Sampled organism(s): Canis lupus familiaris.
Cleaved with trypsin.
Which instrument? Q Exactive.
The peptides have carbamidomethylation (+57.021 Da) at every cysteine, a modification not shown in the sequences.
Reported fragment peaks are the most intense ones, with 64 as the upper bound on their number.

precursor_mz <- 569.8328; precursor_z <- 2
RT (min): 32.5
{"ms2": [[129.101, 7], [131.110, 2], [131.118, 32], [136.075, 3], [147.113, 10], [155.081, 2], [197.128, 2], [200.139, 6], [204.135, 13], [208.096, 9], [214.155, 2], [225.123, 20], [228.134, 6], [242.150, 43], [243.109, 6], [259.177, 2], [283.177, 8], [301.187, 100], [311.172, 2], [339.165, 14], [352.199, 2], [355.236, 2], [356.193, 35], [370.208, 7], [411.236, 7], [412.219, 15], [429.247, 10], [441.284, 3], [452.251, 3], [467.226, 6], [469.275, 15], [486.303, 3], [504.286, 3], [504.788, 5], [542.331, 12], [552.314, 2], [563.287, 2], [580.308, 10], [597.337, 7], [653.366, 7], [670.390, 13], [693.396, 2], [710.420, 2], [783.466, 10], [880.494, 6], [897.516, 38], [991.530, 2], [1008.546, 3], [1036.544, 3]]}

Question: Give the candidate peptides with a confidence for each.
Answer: LQNLQLQPGK
Est. probability: 0.99

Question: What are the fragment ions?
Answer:
- 301.187: y3
- 242.150: b2
- 897.516: y8
- 356.193: b3
- 225.123: b2-NH3
- 412.219: y4-NH3
- 469.275: b4
- 339.165: b3-NH3
- 204.135: y2
- 670.390: y6
- 542.331: y5
- 147.113: y1
- 429.247: y4
- 783.466: y7
- 580.308: b5-NH3
- 283.177: y3-H2O
- 653.366: y6-NH3
- 597.337: b5
- 370.208: QLQ internal
- 129.101: y1-H2O
- 411.236: y4-H2O
- 228.134: NL internal
- 243.109: QN internal
- 880.494: y8-NH3
- 200.139: NL-CO internal
- 441.284: a4
- 452.251: b4-NH3
- 1008.546: y9-NH3
- 693.396: b6-NH3
- 710.420: b6
- 355.236: LQL internal
- 155.081: PG internal
- 214.155: a2

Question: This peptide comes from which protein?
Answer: Sterol carrier protein 2 (A0A8C0MI77), residues 604 to 613; the same sequence is also encoded elsewhere (other genes: 8).

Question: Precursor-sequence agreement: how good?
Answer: m/z (calc) = 569.8326; error = +0.4 ppm.

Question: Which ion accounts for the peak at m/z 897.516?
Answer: m/z 897.516, ion y8, the last 8 residues (NLQLQPGK), charge 1+.

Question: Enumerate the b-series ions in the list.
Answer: b2, b3, b4, b5 and b6.